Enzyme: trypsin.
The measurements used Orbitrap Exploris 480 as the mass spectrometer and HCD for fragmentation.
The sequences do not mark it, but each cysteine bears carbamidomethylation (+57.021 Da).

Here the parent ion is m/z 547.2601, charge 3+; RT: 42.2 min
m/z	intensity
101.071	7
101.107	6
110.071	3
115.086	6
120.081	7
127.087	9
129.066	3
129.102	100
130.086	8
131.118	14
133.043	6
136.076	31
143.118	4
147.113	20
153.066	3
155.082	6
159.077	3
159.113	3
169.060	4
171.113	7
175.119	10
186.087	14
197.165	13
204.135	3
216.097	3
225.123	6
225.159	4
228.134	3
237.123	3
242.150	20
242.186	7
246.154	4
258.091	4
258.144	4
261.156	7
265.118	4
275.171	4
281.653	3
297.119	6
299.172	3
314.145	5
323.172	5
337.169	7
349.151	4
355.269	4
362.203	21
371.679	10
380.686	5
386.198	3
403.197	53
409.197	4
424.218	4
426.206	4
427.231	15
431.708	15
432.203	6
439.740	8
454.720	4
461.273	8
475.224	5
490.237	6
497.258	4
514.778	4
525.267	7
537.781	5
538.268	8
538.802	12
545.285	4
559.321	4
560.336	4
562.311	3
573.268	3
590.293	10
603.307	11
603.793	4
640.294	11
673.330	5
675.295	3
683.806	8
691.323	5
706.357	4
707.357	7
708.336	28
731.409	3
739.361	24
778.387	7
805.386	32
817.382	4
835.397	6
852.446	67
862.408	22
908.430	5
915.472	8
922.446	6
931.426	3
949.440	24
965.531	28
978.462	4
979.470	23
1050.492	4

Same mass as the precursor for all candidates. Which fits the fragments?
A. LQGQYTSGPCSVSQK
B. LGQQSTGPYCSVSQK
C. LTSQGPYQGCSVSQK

Option A: LQGQYTSGPCSVSQK. Compare the matched b and y ions: 17 for A, 8 for B and 5 for C.

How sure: very likely
Annotation:
101.071	imm Q
101.107	imm K
129.102	y1-H2O
130.086	y1-NH3
133.043	imm C(cam)
136.076	imm Y
147.113	y1
225.123	b2-NH3
242.150	b2
258.144	y2-NH3
275.171	y2
299.172	b3
314.145	int(QGQ)
349.151	int(GQY)
362.203	y3
403.197	y7++
427.231	b4
431.708	y8++
461.273	y4
475.224	y9++
573.268	b5-NH3
590.293	b5
673.330	b6-H2O
708.336	y6
805.386	y7
817.382	b8-H2O
835.397	b8
862.408	y8
931.426	y9-H2O
949.440	y9
1050.492	y10
Probably co-isolated: KIIVDTYGGK (2+), giving y2 204.135, b2 242.186, y3 261.156, b3 355.269, y4 424.218, y5 525.267, y6 640.294, y7 739.361, y8 852.446, y9 965.531